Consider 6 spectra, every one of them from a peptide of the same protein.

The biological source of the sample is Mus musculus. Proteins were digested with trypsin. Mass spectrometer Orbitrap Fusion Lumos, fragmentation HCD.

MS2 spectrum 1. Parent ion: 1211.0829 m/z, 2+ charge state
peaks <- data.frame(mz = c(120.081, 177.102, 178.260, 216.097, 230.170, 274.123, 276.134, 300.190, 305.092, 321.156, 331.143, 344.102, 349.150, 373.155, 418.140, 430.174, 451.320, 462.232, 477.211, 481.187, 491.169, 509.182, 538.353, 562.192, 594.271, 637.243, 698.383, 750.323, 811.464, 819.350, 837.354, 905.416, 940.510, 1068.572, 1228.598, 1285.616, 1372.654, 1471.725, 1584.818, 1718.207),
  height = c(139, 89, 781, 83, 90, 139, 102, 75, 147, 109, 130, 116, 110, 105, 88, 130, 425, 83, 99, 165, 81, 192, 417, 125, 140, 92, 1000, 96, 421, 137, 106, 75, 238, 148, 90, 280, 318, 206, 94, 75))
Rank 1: LC(+57.02)GSGFQSIVSGC(+57.02)QEIC(+57.02)SK(+304.21), probability 0.99
Ions assigned:
| m/z | ion |
|---|---|
| 451.320 | y1 |
| 538.353 | y2 |
| 698.383 | y3 |
| 811.464 | y4 |
| 940.510 | y5 |
| 1068.572 | y6 |
| 1228.598 | y7 |
| 1285.616 | y8 |
| 1372.654 | y9 |
| 1471.725 | y10 |
| 1584.818 | y11 |
| 274.123 | b2 |
| 331.143 | b3 |
| 750.323 | b7 |
| 837.354 | b8 |
| 819.350 | b8-H2O |
| 216.097 | internal QS |
| 276.134 | internal FQ |
| 300.190 | internal SIV |
| 305.092 | internal C(+57.02)GS |
| 349.150 | internal GSGF |
| 418.140 | internal C(+57.02)QE |
| 120.081 | imm. F |

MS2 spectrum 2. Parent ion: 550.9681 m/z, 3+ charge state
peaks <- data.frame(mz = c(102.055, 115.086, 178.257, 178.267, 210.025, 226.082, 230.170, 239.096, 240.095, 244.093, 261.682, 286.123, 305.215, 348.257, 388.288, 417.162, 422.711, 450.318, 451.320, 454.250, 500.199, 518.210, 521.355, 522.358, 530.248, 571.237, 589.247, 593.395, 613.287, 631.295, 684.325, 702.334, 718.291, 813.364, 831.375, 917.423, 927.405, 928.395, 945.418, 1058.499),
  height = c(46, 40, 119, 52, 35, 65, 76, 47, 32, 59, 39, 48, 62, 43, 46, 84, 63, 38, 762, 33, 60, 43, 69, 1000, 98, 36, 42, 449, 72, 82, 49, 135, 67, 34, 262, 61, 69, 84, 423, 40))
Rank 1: LPMGMTAENLAAK(+304.21), probability 0.98
Ions assigned:
| m/z | ion |
|---|---|
| 451.320 | y1 |
| 522.358 | y2 |
| 261.682 | y2++ |
| 593.395 | y3 |
| 530.248 | b5 |
| 631.295 | b6 |
| 702.334 | b7 |
| 831.375 | b8 |
| 945.418 | b9 |
| 1058.499 | b10 |
| 613.287 | b6-H2O |
| 684.325 | b7-H2O |
| 813.364 | b8-H2O |
| 927.405 | b9-H2O |
| 928.395 | b9-NH3 |
| 917.423 | a9 |
| 226.082 | internal EN-H2O |
| 244.093 | internal EN |
| 286.123 | internal PMG |
| 417.162 | internal PMGM |
| 518.210 | internal PMGMT |
| 589.247 | internal PMGMTA |
| 102.055 | imm. E |
| 305.215 | whole tag |

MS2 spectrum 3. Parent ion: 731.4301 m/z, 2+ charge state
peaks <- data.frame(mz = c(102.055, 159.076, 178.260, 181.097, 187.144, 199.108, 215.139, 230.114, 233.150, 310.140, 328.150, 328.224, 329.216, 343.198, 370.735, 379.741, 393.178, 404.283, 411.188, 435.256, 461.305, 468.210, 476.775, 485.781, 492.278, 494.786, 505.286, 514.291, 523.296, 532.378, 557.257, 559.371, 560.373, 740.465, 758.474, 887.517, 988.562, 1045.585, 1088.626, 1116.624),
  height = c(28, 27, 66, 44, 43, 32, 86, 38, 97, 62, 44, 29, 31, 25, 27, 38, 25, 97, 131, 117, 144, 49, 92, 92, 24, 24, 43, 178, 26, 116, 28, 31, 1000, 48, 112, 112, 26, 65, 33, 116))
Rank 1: (+304.21)-VGVPTETGALTL, probability 0.99
Ions assigned:
| m/z | ion |
|---|---|
| 233.150 | y2 |
| 404.283 | b1 |
| 461.305 | b2 |
| 560.373 | b3 |
| 758.474 | b5 |
| 887.517 | b6 |
| 988.562 | b7 |
| 1045.585 | b8 |
| 1116.624 | b9 |
| 215.139 | y2-H2O |
| 328.224 | y3-H2O |
| 740.465 | b5-H2O |
| 532.378 | a3 |
| 1088.626 | a9 |
| 159.076 | internal TG |
| 181.097 | internal PT-H2O |
| 199.108 | internal PT |
| 230.114 | internal TGA |
| 310.140 | internal PTE-H2O |
| 328.150 | internal PTE |
| 343.198 | internal TGAL |
| 557.257 | internal PTETGA |
| 102.055 | imm. E |

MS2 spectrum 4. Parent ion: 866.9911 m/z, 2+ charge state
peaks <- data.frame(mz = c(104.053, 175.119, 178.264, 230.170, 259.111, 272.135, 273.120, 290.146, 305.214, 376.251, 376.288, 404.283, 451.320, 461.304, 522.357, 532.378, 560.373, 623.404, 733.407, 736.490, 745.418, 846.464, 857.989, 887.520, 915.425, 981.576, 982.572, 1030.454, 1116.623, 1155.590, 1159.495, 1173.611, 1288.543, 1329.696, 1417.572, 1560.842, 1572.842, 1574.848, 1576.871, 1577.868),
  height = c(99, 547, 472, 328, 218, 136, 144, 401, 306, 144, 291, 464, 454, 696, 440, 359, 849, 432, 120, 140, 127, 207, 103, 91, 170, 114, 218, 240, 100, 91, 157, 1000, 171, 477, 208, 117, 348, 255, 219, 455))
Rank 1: (+304.21)-VGVPTETGALTLN(+0.98)R, probability 0.98
Ions assigned:
| m/z | ion |
|---|---|
| 175.119 | y1 |
| 290.146 | y2 |
| 745.418 | y7 |
| 846.464 | y8 |
| 1173.611 | y11 |
| 1329.696 | y13 |
| 404.283 | b1 |
| 461.304 | b2 |
| 560.373 | b3 |
| 887.520 | b6 |
| 1116.623 | b9 |
| 272.135 | y2-H2O |
| 273.120 | y2-NH3 |
| 376.288 | a1 |
| 532.378 | a3 |
| 857.989 | prec-H2O++ |
| 305.214 | whole tag |

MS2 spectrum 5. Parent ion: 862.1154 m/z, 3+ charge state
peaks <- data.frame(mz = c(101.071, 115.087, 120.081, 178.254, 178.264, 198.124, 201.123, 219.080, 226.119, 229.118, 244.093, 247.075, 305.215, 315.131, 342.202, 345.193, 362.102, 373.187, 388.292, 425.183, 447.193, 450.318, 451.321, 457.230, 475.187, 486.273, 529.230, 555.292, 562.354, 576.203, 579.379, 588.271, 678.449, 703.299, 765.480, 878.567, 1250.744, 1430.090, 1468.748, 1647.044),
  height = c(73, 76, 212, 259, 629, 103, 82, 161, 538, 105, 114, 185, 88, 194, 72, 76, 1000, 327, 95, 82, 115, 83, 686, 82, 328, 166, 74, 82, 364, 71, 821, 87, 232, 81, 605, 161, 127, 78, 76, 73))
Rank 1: DMDLIDVNEAFAPQFLSVQK(+304.21), probability 0.99
Ions assigned:
| m/z | ion |
|---|---|
| 451.321 | y1 |
| 579.379 | y2 |
| 678.449 | y3 |
| 765.480 | y4 |
| 878.567 | y5 |
| 1250.744 | y8 |
| 247.075 | b2 |
| 362.102 | b3 |
| 475.187 | b4 |
| 588.271 | b5 |
| 703.299 | b6 |
| 562.354 | y2-NH3 |
| 219.080 | a2 |
| 447.193 | a4 |
| 198.124 | internal PQ-CO |
| 201.123 | internal LS |
| 226.119 | internal PQ |
| 229.118 | internal DL |
| 244.093 | internal NE |
| 315.131 | internal NEA |
| 342.202 | internal DLI |
| 373.187 | internal PQF |
| 457.230 | internal DLID |
| 486.273 | internal PQFL |
| 101.071 | imm. Q |
| 120.081 | imm. F |
| 305.215 | whole tag |

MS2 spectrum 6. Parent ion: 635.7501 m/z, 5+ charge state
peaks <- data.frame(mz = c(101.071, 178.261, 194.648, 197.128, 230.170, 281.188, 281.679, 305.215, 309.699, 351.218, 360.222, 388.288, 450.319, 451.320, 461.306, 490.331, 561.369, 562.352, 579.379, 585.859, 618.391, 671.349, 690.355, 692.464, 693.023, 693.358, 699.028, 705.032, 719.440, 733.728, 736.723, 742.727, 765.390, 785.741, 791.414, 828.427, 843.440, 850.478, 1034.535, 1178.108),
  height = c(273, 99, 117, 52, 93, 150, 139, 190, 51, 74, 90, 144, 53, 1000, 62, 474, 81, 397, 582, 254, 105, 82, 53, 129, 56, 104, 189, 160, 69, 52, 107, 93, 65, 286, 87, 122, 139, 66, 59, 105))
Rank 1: GK(+304.21)QTMQVDEHARPQTTLEQLQK(+304.21), probability 0.99
Ions assigned:
| m/z | ion |
|---|---|
| 451.320 | y1 |
| 579.379 | y2 |
| 692.464 | y3 |
| 490.331 | b2 |
| 618.391 | b3 |
| 309.699 | b3++ |
| 719.440 | b4 |
| 360.222 | b4++ |
| 850.478 | b5 |
| 765.390 | b11++ |
| 843.440 | b12++ |
| 671.349 | b15+++ |
| 705.032 | b16+++ |
| 742.727 | b17+++ |
| 1178.108 | b18++ |
| 785.741 | b18+++ |
| 828.427 | b19+++ |
| 561.369 | y2-H2O |
| 562.352 | y2-NH3 |
| 281.679 | y2-NH3++ |
| 351.218 | b4-H2O++ |
| 101.071 | imm. Q |
| 305.215 | whole tag |

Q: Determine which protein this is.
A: 3-ketoacyl-CoA thiolase, mitochondrial (Acaa2, Q8BWT1).

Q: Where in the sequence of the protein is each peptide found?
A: VGVPTETGALTL (77-88), VGVPTETGALTLNR (77-90), LCGSGFQSIVSGCQEICSK (91-109), LPMGMTAENLAAK (159-171), GKQTMQVDEHARPQTTLEQLQK (213-234), DMDLIDVNEAFAPQFLSVQK (313-332).

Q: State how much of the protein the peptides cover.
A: Sequence coverage: 88/397 residues, 22%.